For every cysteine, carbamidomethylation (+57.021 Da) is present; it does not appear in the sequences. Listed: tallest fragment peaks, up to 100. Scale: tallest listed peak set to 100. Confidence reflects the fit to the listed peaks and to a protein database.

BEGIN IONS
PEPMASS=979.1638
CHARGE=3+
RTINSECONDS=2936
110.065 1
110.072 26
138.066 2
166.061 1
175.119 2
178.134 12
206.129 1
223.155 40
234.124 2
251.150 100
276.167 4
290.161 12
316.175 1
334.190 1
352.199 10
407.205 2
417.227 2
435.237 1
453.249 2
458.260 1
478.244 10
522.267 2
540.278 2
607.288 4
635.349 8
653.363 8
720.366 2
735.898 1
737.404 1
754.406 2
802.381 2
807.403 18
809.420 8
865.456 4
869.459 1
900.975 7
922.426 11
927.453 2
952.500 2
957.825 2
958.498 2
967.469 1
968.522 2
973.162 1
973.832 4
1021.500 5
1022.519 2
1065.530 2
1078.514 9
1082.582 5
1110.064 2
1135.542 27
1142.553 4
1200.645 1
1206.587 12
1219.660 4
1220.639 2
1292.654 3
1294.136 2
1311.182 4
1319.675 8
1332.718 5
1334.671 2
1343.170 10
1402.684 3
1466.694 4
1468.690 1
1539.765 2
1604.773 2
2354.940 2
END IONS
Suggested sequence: HLTTSITTLNHLHM[+15.9949]LAGGVDSLEAMTR
Probability correct: 0.99
Molecular formula: C124H207N37O41S2 | Cleavages seen: 22 of 26 | Source protein: Vacuolar protein sorting-associated protein 53 homolog (VPS53, Q5VIR6) | Protein positions: 141-167 | Precursor neutral mass: 2934.470 Da | Order taken from the database: H1-L2, T8-N10, H11-L12
Ion assignments:
| m/z | ion |
|---|---|
| 110.072 | H immonium |
| 175.119 | y(1) |
| 223.155 | a(2) |
| 251.150 | b(2) |
| 276.167 | y(2) |
| 334.190 | b(3)-H2O |
| 352.199 | b(3) |
| 407.205 | y(3) |
| 435.237 | b(4)-H2O |
| 453.249 | b(4) |
| 478.244 | y(4) |
| 522.267 | b(5)-H2O |
| 540.278 | b(5) |
| 607.288 | y(5) |
| 635.349 | b(6)-H2O |
| 653.363 | b(6) |
| 720.366 | y(6) |
| 754.406 | b(7) |
| 802.381 | y(15)++ |
| 807.403 | y(7) |
| 865.456 | b(15)++ |
| 900.975 | b(16)++ |
| 922.426 | y(8) |
| 927.453 | y(17)++ |
| 957.825 | precursor-CH4SO+++ |
| 973.162 | precursor-H2O+++ |
| 1021.500 | y(9) |
| 1078.514 | y(10) |
| 1082.582 | b(10) |
| 1135.542 | y(11) |
| 1206.587 | y(12) |
| 1292.654 | y(24)++ |
| 1319.675 | y(13) |
| 1332.718 | b(12) |
| 1334.671 | y(25)-NH3++ |
| 1343.170 | y(25)++ |
| 1466.694 | y(14) |
| 1539.765 | y(15)-CH4SO |

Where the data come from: The origin of the sample is Homo sapiens. Protease: trypsin. Fragmentation used: HCD.